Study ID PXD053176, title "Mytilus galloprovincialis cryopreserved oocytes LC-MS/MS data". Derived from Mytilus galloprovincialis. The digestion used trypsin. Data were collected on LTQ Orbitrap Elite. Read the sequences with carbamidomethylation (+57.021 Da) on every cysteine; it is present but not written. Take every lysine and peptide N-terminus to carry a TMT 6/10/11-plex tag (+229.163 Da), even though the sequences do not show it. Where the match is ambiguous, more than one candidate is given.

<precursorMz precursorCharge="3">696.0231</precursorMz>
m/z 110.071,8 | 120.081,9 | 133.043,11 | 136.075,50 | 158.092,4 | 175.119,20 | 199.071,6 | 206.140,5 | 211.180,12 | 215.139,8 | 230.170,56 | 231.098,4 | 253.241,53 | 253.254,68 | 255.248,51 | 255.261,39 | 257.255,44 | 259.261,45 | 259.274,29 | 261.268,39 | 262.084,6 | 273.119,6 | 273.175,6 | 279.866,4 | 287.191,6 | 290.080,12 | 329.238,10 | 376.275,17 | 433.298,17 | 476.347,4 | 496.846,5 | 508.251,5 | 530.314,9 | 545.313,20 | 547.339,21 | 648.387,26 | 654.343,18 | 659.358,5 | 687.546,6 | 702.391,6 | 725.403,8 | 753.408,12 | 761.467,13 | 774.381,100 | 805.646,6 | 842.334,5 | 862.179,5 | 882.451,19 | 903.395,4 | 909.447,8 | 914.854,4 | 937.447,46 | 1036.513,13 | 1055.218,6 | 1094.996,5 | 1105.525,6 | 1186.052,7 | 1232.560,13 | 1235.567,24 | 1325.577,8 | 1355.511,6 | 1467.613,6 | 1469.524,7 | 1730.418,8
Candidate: VTDGGDYVCEITNGK, 0.99
Mass error: +1.0 ppm | Share of listed intensity explained: 39%
Peak assignments: 133.043 immonium C(cam) | 136.075 immonium Y | 230.170 whole tag | 273.119 internal TNG | 329.238 b1 | 376.275 y1 | 433.298 y2 | 530.314 y3-NH3 | 545.313 b3 | 547.339 y3 | 648.387 y4 | 659.358 b5 | 761.467 y5 | 774.381 b6 | 909.447 a7 | 937.447 b7 | 1036.513 b8 | 1325.577 b10